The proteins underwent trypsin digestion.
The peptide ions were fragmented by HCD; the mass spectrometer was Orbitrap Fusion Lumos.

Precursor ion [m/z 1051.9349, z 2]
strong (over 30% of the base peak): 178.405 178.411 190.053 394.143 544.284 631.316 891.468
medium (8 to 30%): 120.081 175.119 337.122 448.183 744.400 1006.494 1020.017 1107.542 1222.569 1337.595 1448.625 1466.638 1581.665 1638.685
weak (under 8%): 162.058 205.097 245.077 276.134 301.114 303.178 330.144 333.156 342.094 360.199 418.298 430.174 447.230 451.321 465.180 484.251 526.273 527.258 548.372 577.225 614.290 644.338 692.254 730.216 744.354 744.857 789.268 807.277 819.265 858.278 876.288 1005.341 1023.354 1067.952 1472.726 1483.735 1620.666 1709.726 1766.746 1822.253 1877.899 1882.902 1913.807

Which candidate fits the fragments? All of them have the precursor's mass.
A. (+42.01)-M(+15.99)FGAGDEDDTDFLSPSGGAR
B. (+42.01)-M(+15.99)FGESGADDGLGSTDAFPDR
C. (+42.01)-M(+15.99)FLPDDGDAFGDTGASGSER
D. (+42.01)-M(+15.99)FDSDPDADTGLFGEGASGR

(+42.01)-M(+15.99)FGAGDEDDTDFLSPSGGAR (A).

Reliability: near certain, 99%
Matched peaks: y1 (175.119); y3 (303.178); y4 (360.199); y5 (447.230); y6 (544.284); y7 (631.316); y8 (744.400); y9 (891.468); y10 (1006.494); y11 (1107.542); y12 (1222.569); y13 (1337.595); y14 (1466.638); y15 (1581.665); y16 (1638.685); y17 (1709.726); y18 (1766.746); y19 (1913.807); b1 (190.053); b2 (337.122); b3 (394.143); b4 (465.180); y6-H2O (526.273); y6-NH3 (527.258); y7-NH3 (614.290); y14-H2O (1448.625); y16-H2O (1620.666); b3-CH4SO (330.144); a1 (162.058); FG internal (205.097); DE internal (245.077); FGA internal (276.134); GAGD internal (301.114); FGAG internal (333.156); immonium F (120.081)